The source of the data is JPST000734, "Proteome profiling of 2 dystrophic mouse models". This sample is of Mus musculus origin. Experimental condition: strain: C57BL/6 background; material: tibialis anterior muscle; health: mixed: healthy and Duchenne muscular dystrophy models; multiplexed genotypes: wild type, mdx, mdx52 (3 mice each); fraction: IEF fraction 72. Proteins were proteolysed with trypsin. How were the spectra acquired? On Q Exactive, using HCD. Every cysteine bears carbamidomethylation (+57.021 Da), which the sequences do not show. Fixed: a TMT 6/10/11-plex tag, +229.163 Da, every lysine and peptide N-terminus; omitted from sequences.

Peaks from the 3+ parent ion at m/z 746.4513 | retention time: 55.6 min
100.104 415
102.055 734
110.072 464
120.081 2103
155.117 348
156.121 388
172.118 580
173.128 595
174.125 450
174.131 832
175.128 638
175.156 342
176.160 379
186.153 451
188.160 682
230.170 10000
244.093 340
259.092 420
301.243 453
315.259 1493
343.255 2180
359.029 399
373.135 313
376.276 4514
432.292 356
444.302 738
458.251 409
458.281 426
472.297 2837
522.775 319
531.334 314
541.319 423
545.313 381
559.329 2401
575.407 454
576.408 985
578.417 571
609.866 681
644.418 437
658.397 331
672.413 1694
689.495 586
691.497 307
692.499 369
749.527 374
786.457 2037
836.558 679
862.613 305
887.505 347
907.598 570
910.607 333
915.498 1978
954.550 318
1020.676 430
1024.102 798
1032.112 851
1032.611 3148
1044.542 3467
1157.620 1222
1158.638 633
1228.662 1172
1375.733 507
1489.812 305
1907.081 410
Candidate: IESLNEELAYLKK (99%)
PTMs: only the fixed ones | Precursor mass error: +1.5 ppm | Share of listed intensity explained: 61% | Backbone bonds with an ion: 10 of 12 | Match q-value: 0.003 | Cleavage: one end was not made by the enzyme | Residues whose order the peaks leave open: Y10-K12
Peak assignments: 102.055 = imm E; 230.170 = cleaved tag; 244.093 = int NE; 259.092 = int EE; 315.259 = a1; 343.255 = b1; 373.135 = int NEE; 376.276 = y1; 444.302 = a2; 472.297 = b2; 531.334 = a3; 541.319 = b3-H2O; 559.329 = b3; 644.418 = a4; 672.413 = b4; 786.457 = b5; 887.505 = a6; 915.498 = b6; 1044.542 = b7; 1157.620 = b8; 1228.662 = b9